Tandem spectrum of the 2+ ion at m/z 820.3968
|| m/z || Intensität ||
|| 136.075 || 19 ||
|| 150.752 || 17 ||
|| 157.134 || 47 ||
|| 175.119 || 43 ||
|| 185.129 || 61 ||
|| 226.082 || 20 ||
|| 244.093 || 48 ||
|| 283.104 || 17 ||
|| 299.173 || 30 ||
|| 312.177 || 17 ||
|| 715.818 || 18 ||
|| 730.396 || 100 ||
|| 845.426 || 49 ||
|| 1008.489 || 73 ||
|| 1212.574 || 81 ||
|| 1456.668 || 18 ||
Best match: LANEGFYDGLTFHR - 0.99
PTMs: none | Elemental formula: C75H106N20O22 | Explained intensity: 89% | Cleavages seen: 8 of 13 | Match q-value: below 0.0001 | Protein's organism: Bacillus subtilis | Observed mass: 1638.779 Da | Order taken from the database: L1-A2, G5-F6, G9-F12
Fragment annotation: y1 175.119; y2 312.177; y6 730.396; y7 845.426; y8 1008.489; y10 1212.574; b2 185.129; b3 299.173; a2 157.134; int. NE-H2O 226.082; int. NE 244.093; imm Y 136.075

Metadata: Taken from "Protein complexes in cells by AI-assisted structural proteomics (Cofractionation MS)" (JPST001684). Source species: Bacillus subtilis subsp. subtilis str. 168. Recorded for this sample: strain: 168. The sample was digested using trypsin. Instrument: Q Exactive.